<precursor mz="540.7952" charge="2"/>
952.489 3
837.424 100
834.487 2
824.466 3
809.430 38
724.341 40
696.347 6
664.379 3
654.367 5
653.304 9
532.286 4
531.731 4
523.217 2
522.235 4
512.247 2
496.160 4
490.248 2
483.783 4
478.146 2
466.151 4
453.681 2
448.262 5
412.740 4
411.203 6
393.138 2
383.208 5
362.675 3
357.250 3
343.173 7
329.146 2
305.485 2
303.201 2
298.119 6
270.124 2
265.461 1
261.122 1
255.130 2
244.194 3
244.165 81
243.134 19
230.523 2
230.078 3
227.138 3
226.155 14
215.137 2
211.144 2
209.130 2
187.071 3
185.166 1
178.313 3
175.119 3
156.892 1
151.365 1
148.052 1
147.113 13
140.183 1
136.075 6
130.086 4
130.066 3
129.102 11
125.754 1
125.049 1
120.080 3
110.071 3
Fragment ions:
| m/z | ion |
|---|---|
| 147.113 | y1 +K |
| 244.165 | y2 +P |
| 357.250 | y3 +L |
| 343.173 | b3 +RAD |
| 653.304 | b5 +FY |
| 724.341 | b6 +A |
| 362.675 | b6(2+) |
| 837.424 | b7 +L |
| 129.102 | y1-18 |
| 130.086 | y1-17 |
| 226.155 | y2-18 |
| 227.138 | y2-17 |
| 696.347 | a6 |
| 809.430 | a7 |
| 532.286 | precursor-17(2+) |
| 187.071 | internal AD |
| 211.144 | internal LP |
| 120.080 | F immonium |
| 136.075 | Y immonium |
ID: RADFYALPK, 0.99
Theoretical neutral mass: 1079.5764 Da
Error: -0.5 ppm
Backbone bonds with an ion: 5 of 8

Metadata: Species in the dataset: Yarrowia lipolytica and Rhodotorula toruloides. Sample conditions: strain: IFO0880; material: cells; method: label-free data-dependent acquisition, Orbitrap Fusion Lumos. Digestion: trypsin. The data were collected using HCD fragmentation.